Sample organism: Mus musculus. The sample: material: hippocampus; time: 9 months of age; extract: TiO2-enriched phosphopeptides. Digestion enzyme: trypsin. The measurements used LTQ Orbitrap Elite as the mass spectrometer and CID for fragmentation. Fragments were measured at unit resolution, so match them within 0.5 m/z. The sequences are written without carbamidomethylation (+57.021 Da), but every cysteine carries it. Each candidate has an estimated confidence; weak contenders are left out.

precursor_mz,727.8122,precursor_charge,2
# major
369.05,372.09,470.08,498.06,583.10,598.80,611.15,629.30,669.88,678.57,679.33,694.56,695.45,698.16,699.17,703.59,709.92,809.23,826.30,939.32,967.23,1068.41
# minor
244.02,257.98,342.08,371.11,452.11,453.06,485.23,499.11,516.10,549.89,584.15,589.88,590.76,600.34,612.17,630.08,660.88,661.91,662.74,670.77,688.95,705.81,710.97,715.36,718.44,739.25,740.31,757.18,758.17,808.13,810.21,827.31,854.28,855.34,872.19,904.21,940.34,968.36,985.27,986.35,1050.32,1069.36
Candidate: EEQELQDIQS[Phospho]R
Estimated confidence: 99%
Modifications: phosphorylation on S10
Elemental formula: C55H92N17O27P
Theoretical neutral mass: 1453.6086 Da
Explained intensity: 63%
Bonds covered: 8 of 10
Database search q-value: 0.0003
Order taken from the database: S10-R11
Fragment ions:
| m/z | ion |
|---|---|
| 244.02 | y2-H3PO4 |
| 342.08 | y2 |
| 369.05 | b3-H2O |
| 372.09 | y3-H3PO4 |
| 452.11 | y3-H2O |
| 453.06 | y3-NH3 |
| 470.08 | y3 |
| 485.23 | y4-H3PO4 |
| 498.06 | b4-H2O |
| 516.10 | b4 |
| 583.10 | y4 |
| 584.15 | y4 isotope |
| 598.80 | y9++ |
| 600.34 | y5-H3PO4 |
| 611.15 | b5-H2O |
| 629.30 | b5 |
| 678.57 | prec-H3PO4++ |
| 698.16 | y5 |
| 699.17 | y5 isotope |
| 739.25 | b6-H2O |
| 757.18 | b6 |
| 758.17 | b6 isotope |
| 809.23 | y6-NH3 |
| 810.21 | y6-NH3 isotope |
| 826.30 | y6 |
| 827.31 | y6 isotope |
| 854.28 | b7-H2O |
| 872.19 | b7 |
| 939.32 | y7 |
| 940.34 | y7 isotope |
| 985.27 | b8 |
| 986.35 | b8 isotope |
| 1050.32 | y8-H2O |
| 1068.41 | y8 |
| 1069.36 | y8 isotope |